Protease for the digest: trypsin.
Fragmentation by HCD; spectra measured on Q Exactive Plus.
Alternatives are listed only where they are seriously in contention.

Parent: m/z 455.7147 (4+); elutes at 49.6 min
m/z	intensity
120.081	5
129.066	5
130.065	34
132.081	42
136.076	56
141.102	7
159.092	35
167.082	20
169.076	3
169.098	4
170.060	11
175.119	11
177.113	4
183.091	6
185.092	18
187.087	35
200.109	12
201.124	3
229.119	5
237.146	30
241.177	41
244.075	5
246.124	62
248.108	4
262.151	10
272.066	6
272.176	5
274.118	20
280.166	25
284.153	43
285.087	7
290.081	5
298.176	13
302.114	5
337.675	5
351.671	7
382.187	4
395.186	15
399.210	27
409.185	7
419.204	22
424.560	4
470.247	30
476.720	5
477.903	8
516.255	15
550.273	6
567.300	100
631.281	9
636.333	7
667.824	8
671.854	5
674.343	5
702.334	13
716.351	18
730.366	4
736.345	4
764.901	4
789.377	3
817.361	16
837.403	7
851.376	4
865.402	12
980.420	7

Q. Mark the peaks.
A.
- 175.119: y1 +R
- 262.151: y2 +S
- 399.210: y3 +H
- 200.109: y3++
- 470.247: y4 +A
- 567.300: y5 +P
- 284.153: y5++
- 730.366: y6 +Y
- 667.824: y10++
- 716.351: y11++ +P
- 477.903: y11+++
- 274.118: b2 +SW
- 395.186: b6++
- 382.187: y3-NH3
- 550.273: y5-NH3
- 246.124: a2
- 141.102: int(PA-CO)
- 169.098: int(PA)
- 302.114: int(WD)
- 419.204: int(FRD)
- 516.255: int(DPFR)
- 702.334: int(PFRDW)
- 865.402: int(PFRDWY)
- 120.081: F immonium
- 136.076: Y immonium
- 159.092: W immonium

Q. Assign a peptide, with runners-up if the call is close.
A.
1) SWDPFRDWYPAHSR 99%

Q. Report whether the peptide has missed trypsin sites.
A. Missed sites: 1, after R6.

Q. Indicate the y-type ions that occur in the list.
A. y1, y2, y3, y4, y5, y6, y10 and y11.

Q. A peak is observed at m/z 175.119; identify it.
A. The peak at m/z 175.119 belongs to y1, i.e. the last residue (R), charge 1+.